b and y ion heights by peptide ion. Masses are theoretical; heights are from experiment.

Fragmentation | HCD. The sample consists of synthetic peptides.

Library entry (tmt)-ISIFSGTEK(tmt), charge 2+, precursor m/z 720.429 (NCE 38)
343.25 100 b1
376.28 97 y1
430.29 93 b2
505.32 20 y2
543.37 49 b3
606.37 17 y3
663.39 27 y4
690.44 29 b4
750.42 38 y5
777.47 8 b5
897.49 32 y6
1010.57 8 y7
1064.58 5 b8
1097.60 24 y8

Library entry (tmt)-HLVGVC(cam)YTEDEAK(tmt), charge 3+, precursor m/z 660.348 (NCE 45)
184.12 2 b1^2
240.66 4 b2^2
290.19 4 b3^2
318.71 13 b4^2
367.23 100 b1
376.28 34 y1
447.31 29 y2
448.25 1 b6^2
480.31 64 b2
576.36 14 y3
579.38 31 b3
636.40 64 b4
691.38 11 y4
735.47 16 b5
820.42 5 y5
895.50 2 b6
921.47 3 y6

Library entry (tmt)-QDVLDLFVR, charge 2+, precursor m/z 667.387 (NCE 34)
175.12 50 y1
274.19 4 y2
358.23 18 b1
421.26 4 y3
473.26 40 b2
534.34 100 y4
572.32 11 b3
649.37 3 y5
685.41 5 b4
762.45 3 y6
800.44 49 b5
861.52 12 y7
913.52 11 b6
976.55 6 y8
1060.59 8 b7
1159.66 3 b8

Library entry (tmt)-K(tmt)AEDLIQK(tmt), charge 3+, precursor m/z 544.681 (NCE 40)
294.22 5 b1^2
376.28 70 y1
394.26 10 b3^2
451.77 100 b4^2
504.33 29 y2
508.31 30 b5^2
564.86 10 b6^2
587.43 6 b1
617.42 14 y3
628.88 4 b7^2
730.50 15 y4
845.53 5 y5
902.53 20 b4
1015.62 10 b5
1045.61 8 y7
1128.70 6 b6

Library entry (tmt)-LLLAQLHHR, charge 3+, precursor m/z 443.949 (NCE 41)
156.59 1 y2^2
175.12 56 y1
225.12 12 y3^2
312.18 29 y2
343.25 78 b1
449.24 28 y3
456.34 100 b2
562.32 15 y4
569.42 61 b3
640.46 25 b4
690.38 8 y5
761.42 7 y6
768.52 8 b5
874.50 2 y7
987.58 2 y8

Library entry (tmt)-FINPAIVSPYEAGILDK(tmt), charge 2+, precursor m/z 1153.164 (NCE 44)
376.28 57 y1
377.24 100 b1
490.32 40 b2
491.30 16 y2
604.37 77 b3
701.42 17 b4
717.47 3 y4
772.46 37 b5
774.49 10 y5
845.53 8 y6
885.54 15 b6
974.57 3 y7
984.61 5 b7
1071.64 2 b8
1137.64 2 y8
1234.69 5 y9
1321.72 2 y10

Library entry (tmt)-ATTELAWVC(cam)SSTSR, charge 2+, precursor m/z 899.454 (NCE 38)
175.12 45 y1
262.15 13 y2
301.21 75 b1
363.20 9 y3
402.26 35 b2
450.23 12 y4
503.30 21 b3
537.26 15 y5
632.35 84 b4
697.29 18 y6
745.43 58 b5
796.36 19 y7
816.47 100 b6
982.44 21 y8
1002.55 27 b7
1053.48 30 y9
1101.61 13 b8
1166.56 23 y10
1261.64 4 b9
1295.60 10 y11
1396.65 10 y12
1497.70 16 y13
1623.79 4 b13

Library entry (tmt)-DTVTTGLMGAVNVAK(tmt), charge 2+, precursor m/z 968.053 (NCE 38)
345.20 83 b1
376.28 100 y1
446.24 99 b2
447.31 88 y2
545.31 80 b3
546.38 30 y3
646.36 57 b4
660.42 72 y4
747.41 27 b5
759.49 30 y5
804.43 74 b6
830.53 14 y6
887.55 53 y7
917.51 74 b7
1018.59 39 y8
1048.55 35 b8
1105.58 29 b9
1131.68 11 y9
1176.61 35 b10
1188.70 26 y10
1275.68 18 b11
1289.74 24 y11
1389.72 18 b12
1390.79 32 y12
1488.79 8 b13
1489.86 8 y13
1559.83 5 b14
1590.91 6 y14

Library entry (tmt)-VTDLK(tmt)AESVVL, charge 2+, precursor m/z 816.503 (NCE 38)
231.17 11 y2
329.24 36 b1
330.24 5 y3
430.29 6 b2
508.33 13 b5^2
543.85 14 b6^2
544.35 5 y8^2
545.31 42 b3
546.31 7 y5
608.37 48 b7^2
651.89 100 b8^2
652.39 75 y10^2
658.40 9 b4
701.42 71 b9^2
750.96 50 b10^2
1087.69 10 y8
1303.77 11 y10

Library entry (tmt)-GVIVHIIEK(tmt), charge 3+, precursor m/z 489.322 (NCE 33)
368.24 100 b5^2
376.28 22 y1
386.26 6 b2
424.78 19 b6^2
434.78 8 y5^2
481.32 4 b7^2
499.34 24 b3
505.32 44 y2
545.84 2 b8^2
598.41 93 b4
618.40 87 y3
731.49 31 y4
735.47 16 b5
868.55 3 y5

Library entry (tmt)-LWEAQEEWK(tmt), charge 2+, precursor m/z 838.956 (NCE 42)
343.25 100 b1
376.28 51 y1
529.33 32 b2
562.36 39 y2
658.38 44 b3
691.40 15 y3
729.41 19 b4
820.44 11 y4
857.47 14 b5
948.50 4 y5
986.51 11 b6
1019.54 9 y6
1115.56 9 b7
1148.58 4 y7
1334.66 4 y8

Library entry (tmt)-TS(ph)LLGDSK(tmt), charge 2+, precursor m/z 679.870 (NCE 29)
331.22 23 b1
376.28 20 y1
463.31 100 y2
498.22 17 b2
578.33 8 y3
611.30 8 b3
635.36 47 y4
724.38 17 b4
748.44 26 y5
781.41 3 b5
861.52 25 y6
896.43 19 b6
1028.52 2 y7

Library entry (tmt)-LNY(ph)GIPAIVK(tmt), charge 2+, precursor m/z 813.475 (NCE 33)
343.25 31 b1
376.28 54 y1
457.30 11 b2
475.34 32 y2
588.43 14 y3
659.47 5 y4
700.33 9 b3
756.52 100 y5
757.35 16 b4
869.60 4 y6
870.43 67 b5
926.62 8 y7
967.49 2 b6
1038.52 11 b7
1151.61 13 b8
1169.65 5 y8
1250.67 15 b9
1283.70 13 y9